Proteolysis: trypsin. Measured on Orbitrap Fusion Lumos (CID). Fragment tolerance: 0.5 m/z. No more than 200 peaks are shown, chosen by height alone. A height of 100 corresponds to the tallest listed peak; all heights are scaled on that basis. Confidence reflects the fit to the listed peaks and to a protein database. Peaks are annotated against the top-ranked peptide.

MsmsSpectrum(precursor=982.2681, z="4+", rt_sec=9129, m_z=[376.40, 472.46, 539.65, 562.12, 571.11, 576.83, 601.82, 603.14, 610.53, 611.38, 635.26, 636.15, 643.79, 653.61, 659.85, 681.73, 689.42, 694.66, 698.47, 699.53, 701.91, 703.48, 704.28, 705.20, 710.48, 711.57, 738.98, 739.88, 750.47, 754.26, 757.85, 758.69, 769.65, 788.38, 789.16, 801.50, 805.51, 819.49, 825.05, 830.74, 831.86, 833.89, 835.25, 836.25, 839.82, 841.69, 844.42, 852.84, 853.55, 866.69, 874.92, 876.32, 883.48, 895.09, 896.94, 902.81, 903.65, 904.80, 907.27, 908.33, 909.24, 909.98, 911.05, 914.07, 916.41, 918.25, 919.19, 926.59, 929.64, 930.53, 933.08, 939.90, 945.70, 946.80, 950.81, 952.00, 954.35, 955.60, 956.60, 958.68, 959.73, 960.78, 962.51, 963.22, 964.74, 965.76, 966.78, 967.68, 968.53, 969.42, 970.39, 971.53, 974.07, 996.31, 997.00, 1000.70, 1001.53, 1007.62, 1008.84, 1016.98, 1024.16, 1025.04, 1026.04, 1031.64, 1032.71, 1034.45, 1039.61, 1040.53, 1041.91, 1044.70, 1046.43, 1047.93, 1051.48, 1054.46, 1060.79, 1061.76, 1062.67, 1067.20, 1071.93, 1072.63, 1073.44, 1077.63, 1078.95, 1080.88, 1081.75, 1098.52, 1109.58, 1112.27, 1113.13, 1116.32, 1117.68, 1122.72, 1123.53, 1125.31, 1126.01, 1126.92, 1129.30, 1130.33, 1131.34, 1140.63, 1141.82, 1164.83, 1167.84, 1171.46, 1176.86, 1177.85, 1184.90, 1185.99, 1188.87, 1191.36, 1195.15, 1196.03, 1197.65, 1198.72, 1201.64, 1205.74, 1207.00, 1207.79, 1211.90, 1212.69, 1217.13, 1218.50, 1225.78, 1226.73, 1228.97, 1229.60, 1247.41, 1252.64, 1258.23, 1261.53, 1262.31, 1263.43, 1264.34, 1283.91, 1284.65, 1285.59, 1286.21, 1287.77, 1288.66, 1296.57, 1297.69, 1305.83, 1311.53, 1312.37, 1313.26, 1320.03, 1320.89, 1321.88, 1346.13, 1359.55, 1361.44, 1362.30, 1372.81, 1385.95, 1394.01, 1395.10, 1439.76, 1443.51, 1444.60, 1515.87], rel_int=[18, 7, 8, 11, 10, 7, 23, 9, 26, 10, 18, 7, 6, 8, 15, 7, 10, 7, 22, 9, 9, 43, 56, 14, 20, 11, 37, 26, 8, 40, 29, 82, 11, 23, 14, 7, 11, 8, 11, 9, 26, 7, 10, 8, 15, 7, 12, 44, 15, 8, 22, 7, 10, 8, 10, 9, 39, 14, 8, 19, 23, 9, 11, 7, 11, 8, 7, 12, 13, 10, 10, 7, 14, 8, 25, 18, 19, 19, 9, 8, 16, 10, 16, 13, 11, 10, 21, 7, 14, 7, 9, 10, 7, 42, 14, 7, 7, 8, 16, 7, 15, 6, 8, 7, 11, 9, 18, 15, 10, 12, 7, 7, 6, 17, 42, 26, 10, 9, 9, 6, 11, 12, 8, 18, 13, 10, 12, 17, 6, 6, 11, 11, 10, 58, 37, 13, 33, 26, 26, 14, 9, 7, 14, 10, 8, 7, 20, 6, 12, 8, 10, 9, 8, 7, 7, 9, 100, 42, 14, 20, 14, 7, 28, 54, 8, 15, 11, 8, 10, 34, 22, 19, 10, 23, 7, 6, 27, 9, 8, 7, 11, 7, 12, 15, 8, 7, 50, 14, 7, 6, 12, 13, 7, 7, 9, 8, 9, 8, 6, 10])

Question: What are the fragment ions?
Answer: y1 (376.40), b2 (472.46), b4 (698.47), b4 13C (699.53), y8²⁺ (703.48), y9²⁺ (738.98), b14²⁺ (968.53), y13²⁺ (996.31), b7 (1039.61), y14²⁺ (1060.79), b16²⁺ (1112.27), y15²⁺ (1125.31), b8 (1140.63), b8 13C (1141.82), y16²⁺ (1207.00), b18²⁺ (1225.78), b19²⁺ (1261.53), b9 (1287.77), b9 13C (1288.66), y19²⁺ (1394.01)

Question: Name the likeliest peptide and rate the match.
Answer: [TMT6plex]-ELPEPLMTFNLYEEWTQVASVQDQDK[TMT6plex]K[TMT6plex]
Assignment confidence: 99%

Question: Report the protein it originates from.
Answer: Rho GTPase-activating protein 17 (ARHGAP17, Q68EM7), residues 330 to 356.

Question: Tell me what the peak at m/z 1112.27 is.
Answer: mz=1112.27; ion=b16²⁺; description=the first 16 residues (ELPEPLMTFNLYEEWT), charge 2+